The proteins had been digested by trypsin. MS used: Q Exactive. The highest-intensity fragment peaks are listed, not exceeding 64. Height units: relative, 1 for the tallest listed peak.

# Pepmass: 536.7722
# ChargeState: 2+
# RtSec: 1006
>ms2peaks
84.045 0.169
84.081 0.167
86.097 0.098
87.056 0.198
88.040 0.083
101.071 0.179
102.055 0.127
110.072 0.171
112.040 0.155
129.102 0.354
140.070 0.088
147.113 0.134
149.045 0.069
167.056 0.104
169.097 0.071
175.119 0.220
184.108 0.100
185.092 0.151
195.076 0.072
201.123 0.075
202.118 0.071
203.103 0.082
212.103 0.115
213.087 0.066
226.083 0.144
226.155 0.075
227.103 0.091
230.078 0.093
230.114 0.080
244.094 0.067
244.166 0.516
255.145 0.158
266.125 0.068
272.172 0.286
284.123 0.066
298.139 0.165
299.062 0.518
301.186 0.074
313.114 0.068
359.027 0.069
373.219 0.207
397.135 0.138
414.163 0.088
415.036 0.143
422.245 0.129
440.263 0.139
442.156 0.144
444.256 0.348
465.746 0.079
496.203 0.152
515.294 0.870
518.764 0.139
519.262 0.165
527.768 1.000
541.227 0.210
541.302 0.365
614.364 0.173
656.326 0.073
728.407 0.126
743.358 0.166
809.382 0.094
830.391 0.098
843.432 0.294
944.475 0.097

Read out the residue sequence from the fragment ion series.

The precursor ion at m/z 536.7722 carries charge 2+, so its neutral mass is 1071.530 Da.

Beginning at water plus a proton (19.018), read the y ions from the C-terminus:
y1 175.119: +156.101 = R
y2 272.172: +97.053 = P
y3 373.219: +101.047 = T
y4 444.256: +71.037 = A
y5 515.294: +71.038 = A
y6 614.364: +99.070 = V
y7 728.407: +114.043 = N
y8 843.432: +115.025 = D
y9 944.475: +101.043 = T
From the end of the y ladder to the whole peptide (MH+): 128.06 = Q

So the match is QTDNVAATPR, and its mass works out to 1071.531 Da.

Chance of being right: 99%
Labelled peaks:
imm(Q-NH3): 84.045
imm(N): 87.056
imm(D): 88.040
a1: 101.071
y1: 175.119
a2: 202.118
b2-H2O: 212.103
b2-NH3: 213.087
int(DN): 230.078
b2: 230.114
y2-NH3: 255.145
y2: 272.172
y3: 373.219
b4-NH3: 442.156
y4: 444.256
y5: 515.294
p-H2O²⁺: 527.768
b5-NH3: 541.227
y6: 614.364
y7: 728.407
y8: 843.432
y9: 944.475